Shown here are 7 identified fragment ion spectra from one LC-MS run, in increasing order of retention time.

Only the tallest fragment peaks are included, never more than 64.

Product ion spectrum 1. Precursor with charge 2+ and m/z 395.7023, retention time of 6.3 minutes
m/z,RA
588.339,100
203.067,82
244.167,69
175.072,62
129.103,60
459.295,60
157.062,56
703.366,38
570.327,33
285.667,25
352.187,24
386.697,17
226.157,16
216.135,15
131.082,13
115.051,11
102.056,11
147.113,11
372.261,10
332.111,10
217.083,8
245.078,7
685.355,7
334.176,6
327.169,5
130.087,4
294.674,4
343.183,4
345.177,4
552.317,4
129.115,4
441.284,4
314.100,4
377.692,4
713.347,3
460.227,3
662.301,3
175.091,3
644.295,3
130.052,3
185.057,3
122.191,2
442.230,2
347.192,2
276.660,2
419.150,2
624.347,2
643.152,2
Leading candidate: SDESKPK (99%)
Formula: C32H55N9O14
Theoretical neutral mass: 789.3868 Da
Error: +4.0 ppm
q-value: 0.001
Protein: Hsp20/alpha crystallin family protein (C3Y92_04345, A0A4V0YQJ4)
Residues whose order the peaks leave open: none
Explained peaks: imm. E 102.056 | y1-H2O 129.103 | y1-NH3 130.087 | y1 147.113 | a2 175.072 | b2-H2O 185.057 | b2 203.067 | internal-SK 216.135 | internal-ES 217.083 | y2-H2O 226.157 | y2 244.167 | internal-DE 245.078 | y5-H2O++ 285.667 | y5++ 294.674 | b3-H2O 314.100 | internal-ESK-H2O 327.169 | b3 332.111 | y6-H2O++ 343.183 | internal-ESK 345.177 | y6++ 352.187 | y3 372.261 | parent-H2O++ 386.697 | y4-H2O 441.284 | internal-ESKP 442.230 | y4 459.295 | y5-H2O 570.327 | y5 588.339 | b6 644.295 | y6-H2O 685.355 | y6 703.366

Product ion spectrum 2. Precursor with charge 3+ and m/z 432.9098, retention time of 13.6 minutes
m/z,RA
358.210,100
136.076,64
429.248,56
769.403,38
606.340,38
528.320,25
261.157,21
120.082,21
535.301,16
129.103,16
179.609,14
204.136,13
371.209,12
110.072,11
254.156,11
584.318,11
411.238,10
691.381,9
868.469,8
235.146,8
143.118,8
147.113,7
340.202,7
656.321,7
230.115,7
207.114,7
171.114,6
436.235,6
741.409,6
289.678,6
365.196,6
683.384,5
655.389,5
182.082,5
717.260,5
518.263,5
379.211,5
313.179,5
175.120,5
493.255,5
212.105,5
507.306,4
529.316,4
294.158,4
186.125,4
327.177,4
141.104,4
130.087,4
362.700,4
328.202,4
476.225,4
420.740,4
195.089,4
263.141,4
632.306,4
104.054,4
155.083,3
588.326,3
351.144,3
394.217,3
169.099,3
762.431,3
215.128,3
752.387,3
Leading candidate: LQHGVAYVAPGGK (99%)
Formula: C59H93N17O16
Theoretical neutral mass: 1295.6986 Da
Error: +6.9 ppm
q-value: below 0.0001
Protein: Protein-glutamate methylesterase/protein-glutamine glutaminase (cheB, A0A4P6HJA2)
Residues whose order the peaks leave open: L1-H3
Explained peaks: imm. H 110.072 | y1-H2O 129.103 | y1-NH3 130.087 | imm. Y 136.076 | internal-AP-CO 141.104 | internal-VA-CO 143.118 | y1 147.113 | internal-PG 155.083 | internal-AP 169.099 | internal-VA 171.114 | y4++ 179.609 | y2-H2O 186.125 | internal-HG 195.089 | y2 204.136 | internal-PGG 212.105 | y5++ 215.128 | internal-YV-CO 235.146 | y3 261.157 | internal-YV 263.141 | internal-HGV 294.158 | y4-H2O 340.202 | y4 358.210 | internal-HGVA 365.196 | b3 379.211 | y5 429.248 | b4 436.235 | a5 507.306 | y6 528.320 | b5 535.301 | b6-H2O 588.326 | b6 606.340 | y7 691.381 | a7 741.409 | b7 769.403 | b8 868.469

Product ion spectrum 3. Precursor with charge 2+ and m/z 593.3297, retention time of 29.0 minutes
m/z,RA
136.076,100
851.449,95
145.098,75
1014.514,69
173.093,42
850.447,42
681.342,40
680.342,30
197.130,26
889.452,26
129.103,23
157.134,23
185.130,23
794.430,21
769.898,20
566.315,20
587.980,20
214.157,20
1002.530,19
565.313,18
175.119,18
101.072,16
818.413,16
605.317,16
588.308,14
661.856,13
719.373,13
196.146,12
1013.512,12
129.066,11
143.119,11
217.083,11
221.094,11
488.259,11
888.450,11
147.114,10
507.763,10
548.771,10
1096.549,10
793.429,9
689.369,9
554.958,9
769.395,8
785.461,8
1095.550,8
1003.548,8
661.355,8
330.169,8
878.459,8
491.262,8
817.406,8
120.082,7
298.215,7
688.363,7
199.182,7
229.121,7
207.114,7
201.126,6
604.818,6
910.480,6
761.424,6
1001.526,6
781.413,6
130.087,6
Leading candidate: AILAEAEEIAR (90%)
Formula: C51H88N14O18
Theoretical neutral mass: 1184.6401 Da
Error: +4.0 ppm
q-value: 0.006
Protein: Universal stress protein (C3Y92_17145, A0A4P6HQ86)
Residues whose order the peaks leave open: A1-I2, A6-A10
Explained peaks: a2 157.134 | y1 175.119 | b2 185.130 | b3 298.215 | y6 688.363 | y7 817.406 | y8 888.450 | y9 1001.526
Probable co-eluting peptide: TAYGIDNYLR/2 at m/z 593.30, with b2 173.093 | y4 565.313 | y5 680.342 | y7 850.447 | y8 1013.512

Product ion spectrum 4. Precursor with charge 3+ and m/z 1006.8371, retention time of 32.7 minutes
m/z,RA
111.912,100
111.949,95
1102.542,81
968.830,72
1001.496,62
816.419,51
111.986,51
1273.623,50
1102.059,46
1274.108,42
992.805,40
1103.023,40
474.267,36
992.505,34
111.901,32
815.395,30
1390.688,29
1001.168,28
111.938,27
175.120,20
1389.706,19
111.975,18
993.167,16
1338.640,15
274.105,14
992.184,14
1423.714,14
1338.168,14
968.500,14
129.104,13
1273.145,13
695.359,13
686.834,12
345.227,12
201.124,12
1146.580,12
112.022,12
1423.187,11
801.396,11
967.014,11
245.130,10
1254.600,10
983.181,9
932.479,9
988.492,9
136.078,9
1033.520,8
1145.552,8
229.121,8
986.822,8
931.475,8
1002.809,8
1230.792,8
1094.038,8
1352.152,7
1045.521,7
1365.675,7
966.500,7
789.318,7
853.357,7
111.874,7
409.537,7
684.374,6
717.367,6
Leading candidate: DIASANRETERETGVPFITDVQDEVAR (90%)
Formula: C126H204N38O48
Theoretical neutral mass: 3017.4690 Da
Error: +6.8 ppm
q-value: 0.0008
Protein: FMN-binding glutamate synthase family protein (C3Y92_08075, A0A4P6HPT4)
Residues whose order the peaks leave open: A3-E10, R11-E12, T13-V15, P16-D20, Q22-D23, V25-A26
Explained peaks: y1 175.120 | a2 201.124 | b2 229.121 | y3 345.227 | y4 474.267 | b12++ 686.834 | y12++ 695.359 | y6 717.367 | b15++ 815.395 | y7 816.419 | y17++ 966.500 | y26+++ 968.500 | parent-NH3+++ 1001.168 | parent-NH3+++ 13C 1001.496 | b20++ 1102.059 | b23++ 1273.145 | y12 1389.706

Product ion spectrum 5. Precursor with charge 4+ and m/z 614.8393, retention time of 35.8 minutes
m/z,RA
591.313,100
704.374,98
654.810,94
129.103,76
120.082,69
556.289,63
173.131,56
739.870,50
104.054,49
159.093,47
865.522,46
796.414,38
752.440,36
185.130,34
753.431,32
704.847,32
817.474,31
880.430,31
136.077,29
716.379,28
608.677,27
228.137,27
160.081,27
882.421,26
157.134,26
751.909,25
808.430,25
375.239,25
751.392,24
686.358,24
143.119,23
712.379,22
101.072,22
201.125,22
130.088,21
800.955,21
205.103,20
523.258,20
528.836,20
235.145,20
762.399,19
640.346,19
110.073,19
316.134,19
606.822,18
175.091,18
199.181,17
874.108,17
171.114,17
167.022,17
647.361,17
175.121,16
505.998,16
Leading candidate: AGIKPGDLILAVGGAELDDKGQYR (90%)
Formula: C108H178N30O35
Theoretical neutral mass: 2455.3071 Da
Error: +8.5 ppm
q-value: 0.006
Protein: Peptidase (C3Y92_02845, A0A4V0YQG6)
Residues whose order the peaks leave open: A1-L8, A11-V12, G13-Y23
Explained peaks: a2 101.072 | imm. Y 136.077 | y1 175.121 | internal-AVG 228.137 | y12++ 654.810 | y14++ 739.870 | b8 752.440 | y15++ 796.414 | b9 865.522

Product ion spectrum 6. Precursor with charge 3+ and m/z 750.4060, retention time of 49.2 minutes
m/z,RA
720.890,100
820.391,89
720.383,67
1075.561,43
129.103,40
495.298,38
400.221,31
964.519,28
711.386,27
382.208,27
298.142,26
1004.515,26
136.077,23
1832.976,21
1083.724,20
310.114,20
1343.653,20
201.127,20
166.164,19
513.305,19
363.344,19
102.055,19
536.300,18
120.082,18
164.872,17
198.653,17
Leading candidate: GGTLALPEAPPAVAALWDEAATK (90%)
Formula: C102H161N25O32
Theoretical neutral mass: 2248.1739 Da
Error: +9.9 ppm
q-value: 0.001
Protein: Aldo/keto reductase (C3Y92_07475, A0A4P6HKP2)
Residues whose order the peaks leave open: G1-A5, P7-A9, P10-A14, A15-L16, W17-K23
Explained peaks: imm. E 102.055 | y1-H2O 129.103 | internal-PEA 298.142 | b5-H2O 382.208 | b5 400.221 | b6-H2O 495.298 | b6 513.305 | y14-H2O++ 711.386 | y14++ 720.383 | y14++ 13C 720.890 | y7 820.391 | y9 1004.515 | y18-NH3 1832.976

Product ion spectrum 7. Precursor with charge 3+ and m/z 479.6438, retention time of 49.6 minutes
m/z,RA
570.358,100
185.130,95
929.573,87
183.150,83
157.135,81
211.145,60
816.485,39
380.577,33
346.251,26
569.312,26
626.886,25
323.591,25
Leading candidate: ALLPILDELLKAK (90%)
Formula: C68H121N15O18
Theoretical neutral mass: 1435.9014 Da
Error: +5.7 ppm
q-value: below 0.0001
Protein: Uridine kinase (C3Y92_01190, A0A4P6HHG7)
Residues whose order the peaks leave open: A1-L2, P4-I5, D7-L10, K11-K13
Explained peaks: a2 157.135 | internal-LP-CO 183.150 | b2 185.130 | internal-LP 211.145 | y3 346.251 | y10+++ 380.577 | y10++ 570.358 | y7 816.485 | y8 929.573

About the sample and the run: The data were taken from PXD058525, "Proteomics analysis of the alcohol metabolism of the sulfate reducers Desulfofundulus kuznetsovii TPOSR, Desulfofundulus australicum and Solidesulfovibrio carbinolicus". Sample conditions: material: cells; genotype: wild type; treatment: electron donor: methanol; dose: 20 mM; medium: sulfate basal medium with cobalt and vitamin B12; time: mid-exponential phase. Enzyme: trypsin. Fragmentation was carried out by HCD, with Orbitrap Exploris 480 as the instrument.